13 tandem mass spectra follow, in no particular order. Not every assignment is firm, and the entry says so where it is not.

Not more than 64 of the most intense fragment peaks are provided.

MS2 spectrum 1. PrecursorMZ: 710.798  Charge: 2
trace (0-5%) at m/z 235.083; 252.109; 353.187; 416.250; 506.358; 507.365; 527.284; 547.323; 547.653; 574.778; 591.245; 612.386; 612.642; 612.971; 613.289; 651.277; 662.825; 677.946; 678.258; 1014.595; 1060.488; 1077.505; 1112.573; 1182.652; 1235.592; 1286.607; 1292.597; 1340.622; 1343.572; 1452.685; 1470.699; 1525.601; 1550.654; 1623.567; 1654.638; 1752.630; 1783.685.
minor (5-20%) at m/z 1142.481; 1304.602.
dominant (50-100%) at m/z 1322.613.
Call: SSASGYGS(ph)R(+6)EGDR(+6)
Probability correct: 50%
Runners-up: SSAS(ph)GYGSR(+6)EGDR(+6) (20%)
Same sequence; the site is what is uncertain.
Assignments (best match):
- 353.187: y3
- 574.778: y11-H3PO4²⁺
- 1077.505: y10-H3PO4
- 1142.481: b12-H3PO4
- 1235.592: y12-H3PO4

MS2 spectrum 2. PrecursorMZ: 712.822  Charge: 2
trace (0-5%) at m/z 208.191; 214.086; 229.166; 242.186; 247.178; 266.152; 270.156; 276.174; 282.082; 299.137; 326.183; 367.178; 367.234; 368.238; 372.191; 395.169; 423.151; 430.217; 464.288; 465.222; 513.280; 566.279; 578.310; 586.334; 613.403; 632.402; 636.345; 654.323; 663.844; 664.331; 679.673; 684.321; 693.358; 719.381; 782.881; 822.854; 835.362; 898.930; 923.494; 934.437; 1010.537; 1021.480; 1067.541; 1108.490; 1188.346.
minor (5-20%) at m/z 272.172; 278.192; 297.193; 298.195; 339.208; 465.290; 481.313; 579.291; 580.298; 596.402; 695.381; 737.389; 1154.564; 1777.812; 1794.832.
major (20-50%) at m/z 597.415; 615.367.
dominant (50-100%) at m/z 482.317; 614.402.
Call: TASGSSVTS(ph)LDGTR(+6)
Probability correct: 45%
Runners-up: TASGSSVT(ph)SLDGTR(+6) (40%)
Same sequence; the site is what is uncertain.
Assignments (best match):
- 299.137: b4-H2O
- 339.208: y3
- 636.345: y6-H3PO4
- 663.844: p-H3PO4²⁺
- 737.389: y7-H3PO4
- 835.362: y7
- 923.494: y9-H3PO4
- 934.437: y8
- 1010.537: y10-H3PO4
- 1021.480: y9
- 1067.541: y11-H3PO4
- 1108.490: y10
- 1154.564: y12-H3PO4

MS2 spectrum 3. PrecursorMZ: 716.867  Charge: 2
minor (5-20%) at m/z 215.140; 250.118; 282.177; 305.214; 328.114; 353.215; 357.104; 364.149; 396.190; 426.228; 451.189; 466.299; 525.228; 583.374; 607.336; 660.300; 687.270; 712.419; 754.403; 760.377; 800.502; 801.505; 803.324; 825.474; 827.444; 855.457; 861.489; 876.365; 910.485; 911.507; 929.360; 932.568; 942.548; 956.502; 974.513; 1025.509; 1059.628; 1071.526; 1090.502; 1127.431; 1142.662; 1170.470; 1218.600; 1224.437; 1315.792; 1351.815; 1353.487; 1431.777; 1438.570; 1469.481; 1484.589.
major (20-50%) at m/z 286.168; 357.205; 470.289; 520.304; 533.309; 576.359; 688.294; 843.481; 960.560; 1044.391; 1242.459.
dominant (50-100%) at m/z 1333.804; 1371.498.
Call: LTFDTTFSPNTGK(+4)
Probability correct: 90%
Molecular formula: C64H93[2H]4N15O22
Assignments:
- 215.140: b2
- 520.304: y5
- 607.336: y6
- 754.403: y7
- 855.457: y8
- 956.502: y9
- 1071.526: y10
- 1218.600: y11

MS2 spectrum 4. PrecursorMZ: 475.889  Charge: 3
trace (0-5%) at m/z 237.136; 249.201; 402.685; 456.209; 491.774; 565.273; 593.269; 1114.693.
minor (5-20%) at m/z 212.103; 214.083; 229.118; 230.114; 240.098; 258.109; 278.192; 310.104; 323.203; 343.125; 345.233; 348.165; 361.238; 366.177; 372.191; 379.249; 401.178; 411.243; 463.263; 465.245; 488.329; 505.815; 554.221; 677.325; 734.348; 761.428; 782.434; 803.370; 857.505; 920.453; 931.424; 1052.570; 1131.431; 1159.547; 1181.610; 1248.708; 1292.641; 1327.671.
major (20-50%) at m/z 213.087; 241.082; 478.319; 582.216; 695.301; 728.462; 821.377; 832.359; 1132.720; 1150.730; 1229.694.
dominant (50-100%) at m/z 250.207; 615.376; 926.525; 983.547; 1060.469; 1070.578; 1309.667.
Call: QES(ph)GSEIHVEVK(+4)
Probability correct: 65%
Runners-up: QESGS(ph)EIHVEVK(+4) (30%)
Same sequence; the site is what is uncertain.
Assignments (best match):
- 230.114: a2
- 240.098: b2-H2O
- 241.082: b2-NH3
- 250.207: y2
- 258.109: b2
- 348.165: internal HVE-H2O
- 361.238: y3-H2O
- 366.177: internal HVE
- 379.249: y3
- 465.245: internal HVEV
- 478.319: y4
- 615.376: y5
- 728.462: y6
- 857.505: y7
- 926.525: y8-H2O
- 983.547: y9-H2O
- 1070.578: y10-H3PO4

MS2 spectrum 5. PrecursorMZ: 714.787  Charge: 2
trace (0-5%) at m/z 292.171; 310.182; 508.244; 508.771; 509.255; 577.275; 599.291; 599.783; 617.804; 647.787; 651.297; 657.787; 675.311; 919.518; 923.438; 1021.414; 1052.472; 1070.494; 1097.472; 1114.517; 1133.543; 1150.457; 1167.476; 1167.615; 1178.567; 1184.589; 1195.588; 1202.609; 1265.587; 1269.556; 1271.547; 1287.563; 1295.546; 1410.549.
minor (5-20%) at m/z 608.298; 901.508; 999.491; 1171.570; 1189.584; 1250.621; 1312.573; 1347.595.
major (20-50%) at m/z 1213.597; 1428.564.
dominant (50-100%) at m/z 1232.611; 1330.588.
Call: S(ph)EDR(+6)R(+6)SS(ph)EER(+6)
Probability correct: 40%
Runners-up: SEDR(+6)R(+6)S(ph)S(ph)EER(+6) (25%); S(ph)EDR(+6)R(+6)S(ph)SEER(+6) (25%)
Same sequence; the site is what is uncertain.
Assignments (best match):
- 292.171: y2-H2O
- 310.182: y2
- 508.244: y4-H3PO4
- 509.255: y7²⁺
- 919.518: y7-H3PO4
- 999.491: y7-H2O
- 1021.414: b8-H3PO4
- 1114.517: y8-H2O
- 1150.457: b9-H3PO4
- 1428.564: p

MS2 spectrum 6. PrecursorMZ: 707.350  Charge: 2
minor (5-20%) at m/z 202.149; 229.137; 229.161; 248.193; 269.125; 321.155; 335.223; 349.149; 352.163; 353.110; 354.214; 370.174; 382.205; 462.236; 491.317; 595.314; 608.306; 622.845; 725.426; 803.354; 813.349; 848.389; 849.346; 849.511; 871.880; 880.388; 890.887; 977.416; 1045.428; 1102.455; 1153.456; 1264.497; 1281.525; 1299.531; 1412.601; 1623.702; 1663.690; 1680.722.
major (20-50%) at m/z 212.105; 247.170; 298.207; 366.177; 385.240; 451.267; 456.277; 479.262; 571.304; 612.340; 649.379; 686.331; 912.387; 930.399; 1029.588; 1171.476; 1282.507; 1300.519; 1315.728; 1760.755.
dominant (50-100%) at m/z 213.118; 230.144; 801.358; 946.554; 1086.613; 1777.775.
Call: ASAGT(ph)PSLSAGVSPK(+4)
Probability correct: 85%
Runners-up: AS(ph)AGTPSLSAGVSPK(+4) (15%)
Same sequence; the site is what is uncertain.
Molecular formula: C56H93[2H]4N16O24P
Assignments (best match):
- 212.105: b3-H2O
- 248.193: y2
- 269.125: b4-H2O
- 335.223: y3
- 370.174: b5-H3PO4
- 491.317: y5
- 622.845: y14-H3PO4²⁺
- 649.379: y7
- 849.511: y9
- 946.554: y10
- 1029.588: y11-H3PO4
- 1086.613: y12-H3PO4

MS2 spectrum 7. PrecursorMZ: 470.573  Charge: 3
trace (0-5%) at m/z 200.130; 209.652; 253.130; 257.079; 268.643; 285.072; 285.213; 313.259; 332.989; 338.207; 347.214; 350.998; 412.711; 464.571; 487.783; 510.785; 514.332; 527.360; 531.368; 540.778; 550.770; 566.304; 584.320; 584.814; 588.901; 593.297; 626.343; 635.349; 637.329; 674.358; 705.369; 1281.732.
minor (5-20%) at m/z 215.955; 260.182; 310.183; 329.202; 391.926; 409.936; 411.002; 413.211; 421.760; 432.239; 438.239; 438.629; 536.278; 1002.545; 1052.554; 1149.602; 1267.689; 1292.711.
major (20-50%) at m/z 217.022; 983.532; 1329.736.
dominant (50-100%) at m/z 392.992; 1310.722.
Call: R(+6)PS(ph)PSR(+6)TPEER(+6)
Probability correct: 90%
Runners-up: R(+6)PSPS(ph)R(+6)TPEER(+6) (10%)
Same sequence; the site is what is uncertain.
Molecular formula: C35[13C]18H91N20O22P
Assignments (best match):
- 260.182: b2
- 268.643: y4²⁺
- 310.183: y2
- 329.202: b3-H3PO4
- 338.207: b6-H3PO4²⁺
- 347.214: internal PSR(+6)
- 464.571: p-H2O³⁺
- 536.278: y4
- 550.770: b9²⁺
- 566.304: b10-H3PO4²⁺
- 637.329: y5
- 674.358: internal PSR(+6)TPE
- 983.532: y8
- 1002.545: b9-H3PO4
- 1052.554: y9-H3PO4
- 1149.602: y10-H3PO4

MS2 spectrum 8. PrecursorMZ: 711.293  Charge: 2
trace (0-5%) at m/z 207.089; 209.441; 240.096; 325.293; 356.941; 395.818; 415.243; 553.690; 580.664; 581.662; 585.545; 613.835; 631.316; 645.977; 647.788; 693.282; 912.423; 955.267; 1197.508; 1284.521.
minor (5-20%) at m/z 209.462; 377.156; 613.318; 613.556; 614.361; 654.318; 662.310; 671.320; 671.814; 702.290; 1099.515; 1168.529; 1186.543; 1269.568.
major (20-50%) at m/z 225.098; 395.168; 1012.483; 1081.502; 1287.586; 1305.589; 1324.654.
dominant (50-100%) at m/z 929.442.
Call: HSST(ph)PNSSEFSR(+6)
Probability correct: 90%
Molecular formula: C48[13C]6H83N18O25P
Assignments:
- 207.089: b2-H2O
- 225.098: b2
- 395.168: b4-H3PO4
- 415.243: y3
- 631.316: y5
- 662.310: p-H3PO4²⁺
- 702.290: p-H2O²⁺
- 912.423: y8-NH3
- 929.442: y8
- 1012.483: y9-H3PO4
- 1099.515: y10-H3PO4
- 1186.543: y11-H3PO4
- 1284.521: y11

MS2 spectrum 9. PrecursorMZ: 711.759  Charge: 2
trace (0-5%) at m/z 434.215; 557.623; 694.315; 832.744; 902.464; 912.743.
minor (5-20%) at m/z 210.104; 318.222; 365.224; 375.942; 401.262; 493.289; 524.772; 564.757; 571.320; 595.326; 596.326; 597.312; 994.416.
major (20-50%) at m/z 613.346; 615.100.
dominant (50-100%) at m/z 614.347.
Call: SDQDS(ph)DSDQPSR(+6)
Probability correct: 55%
Runners-up: SDQDSDS(ph)DQPSR(+6) (25%)
Same sequence; the site is what is uncertain.
Assignments (best match):
- 365.224: y3
- 493.289: y4
- 994.416: y9-H3PO4

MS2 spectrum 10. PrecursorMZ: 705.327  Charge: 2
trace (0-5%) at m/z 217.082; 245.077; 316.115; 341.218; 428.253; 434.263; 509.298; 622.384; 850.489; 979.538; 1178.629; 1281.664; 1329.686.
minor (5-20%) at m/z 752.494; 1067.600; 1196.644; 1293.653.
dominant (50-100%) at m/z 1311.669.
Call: DEAEDLLGR(+6)GS(ph)R(+6)
Probability correct: 90%
Molecular formula: C40[13C]12H89N18O25P
Assignments:
- 217.082: a2
- 245.077: b2
- 316.115: b3
- 434.263: y8-H3PO4²⁺
- 752.494: y7-H3PO4
- 850.489: y7
- 1067.600: y10-H3PO4
- 1196.644: y11-H3PO4

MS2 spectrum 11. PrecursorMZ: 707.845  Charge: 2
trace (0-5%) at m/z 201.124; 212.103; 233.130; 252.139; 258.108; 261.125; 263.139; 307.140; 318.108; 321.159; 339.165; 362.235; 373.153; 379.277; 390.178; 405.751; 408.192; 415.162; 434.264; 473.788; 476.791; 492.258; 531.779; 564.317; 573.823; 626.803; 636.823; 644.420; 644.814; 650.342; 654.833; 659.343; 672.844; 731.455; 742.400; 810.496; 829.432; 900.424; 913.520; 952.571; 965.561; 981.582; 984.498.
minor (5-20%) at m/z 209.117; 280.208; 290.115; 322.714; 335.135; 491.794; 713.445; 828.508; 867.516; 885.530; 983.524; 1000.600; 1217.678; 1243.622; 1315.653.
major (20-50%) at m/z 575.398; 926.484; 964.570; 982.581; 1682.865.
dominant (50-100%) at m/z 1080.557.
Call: GNYPGPSS(ph)PVVVR(+6)
Probability correct: 99%
Molecular formula: C53[13C]6H94N17O21P
Assignments:
- 233.130: internal YP-CO
- 252.139: internal PGP
- 261.125: internal YP
- 280.208: y2
- 307.140: a3
- 318.108: b3-NH3
- 322.714: y6-H3PO4²⁺
- 335.135: b3
- 339.165: internal PGPS
- 379.277: y3
- 415.162: b4-NH3
- 491.794: y10-H3PO4²⁺
- 492.258: y9²⁺
- 531.779: y10-H2O²⁺
- 575.398: y5
- 644.420: y6-H3PO4
- 731.455: y7-H3PO4
- 742.400: y6
- 828.508: y8-H3PO4
- 829.432: y7
- 885.530: y9-H3PO4
- 926.484: y8
- 982.581: y10-H3PO4
- 1080.557: y10
- 1243.622: y11

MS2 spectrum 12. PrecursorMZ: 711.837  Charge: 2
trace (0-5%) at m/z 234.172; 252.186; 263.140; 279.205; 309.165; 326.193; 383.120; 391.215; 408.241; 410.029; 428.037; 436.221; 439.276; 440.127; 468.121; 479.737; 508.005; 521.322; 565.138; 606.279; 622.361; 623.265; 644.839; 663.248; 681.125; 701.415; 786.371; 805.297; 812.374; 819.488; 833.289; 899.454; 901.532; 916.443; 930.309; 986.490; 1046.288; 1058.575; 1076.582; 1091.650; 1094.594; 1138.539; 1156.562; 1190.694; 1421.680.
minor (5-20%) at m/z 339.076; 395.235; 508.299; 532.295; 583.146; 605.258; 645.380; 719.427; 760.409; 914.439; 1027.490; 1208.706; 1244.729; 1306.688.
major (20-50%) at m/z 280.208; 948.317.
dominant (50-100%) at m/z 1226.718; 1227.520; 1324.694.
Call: YR(+6)LS(ph)PTLS(ph)STK(+4)
Probability correct: 50%
Runners-up: YR(+6)LS(ph)PTLSS(ph)TK(+4) (15%); YR(+6)LS(ph)PT(ph)LSSTK(+4) (15%)
Same sequence; the site is what is uncertain.
Assignments (best match):
- 234.172: y2-H2O
- 252.186: y2
- 309.165: b2-NH3
- 326.193: b2
- 408.241: y4-H3PO4
- 439.276: b3
- 508.299: b4-H3PO4
- 521.322: y5-H3PO4
- 606.279: b4
- 622.361: y6-H3PO4
- 719.427: y7-H3PO4
- 786.371: b6-H2O
- 819.488: b7-H3PO4
- 899.454: b7-H2O
- 986.490: b8-H3PO4

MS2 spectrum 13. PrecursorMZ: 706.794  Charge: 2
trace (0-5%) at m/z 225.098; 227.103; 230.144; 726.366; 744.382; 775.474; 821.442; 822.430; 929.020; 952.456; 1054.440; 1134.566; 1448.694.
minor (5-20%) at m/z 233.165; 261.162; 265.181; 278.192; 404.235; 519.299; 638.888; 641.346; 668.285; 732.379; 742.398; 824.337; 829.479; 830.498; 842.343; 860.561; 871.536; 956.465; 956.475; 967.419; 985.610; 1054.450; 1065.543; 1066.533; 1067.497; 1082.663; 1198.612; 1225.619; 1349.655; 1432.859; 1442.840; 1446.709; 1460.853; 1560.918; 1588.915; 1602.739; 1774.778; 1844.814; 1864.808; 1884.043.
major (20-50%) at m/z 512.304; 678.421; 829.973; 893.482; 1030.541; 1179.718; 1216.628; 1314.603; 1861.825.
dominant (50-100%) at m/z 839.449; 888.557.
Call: FLSHS(ph)T(ph)DSLNK(+4)
Probability correct: 35%
Runners-up: FLSHS(ph)TDS(ph)LNK(+4) (25%); FLSHST(ph)DS(ph)LNK(+4) (10%)
Same sequence; the site is what is uncertain.
Assignments (best match):
- 233.165: a2
- 261.162: b2
- 265.181: y2
- 967.419: y8-H3PO4
- 1054.450: y9-H3PO4

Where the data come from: Organism(s): Homo sapiens. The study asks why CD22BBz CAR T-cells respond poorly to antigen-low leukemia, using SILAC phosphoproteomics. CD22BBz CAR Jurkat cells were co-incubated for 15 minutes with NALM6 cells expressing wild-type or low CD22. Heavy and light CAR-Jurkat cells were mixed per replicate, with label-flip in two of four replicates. The digestion used trypsin. The peptides were measured on Q Exactive HF-X. Note that fragments of known charge are reported as if singly charged.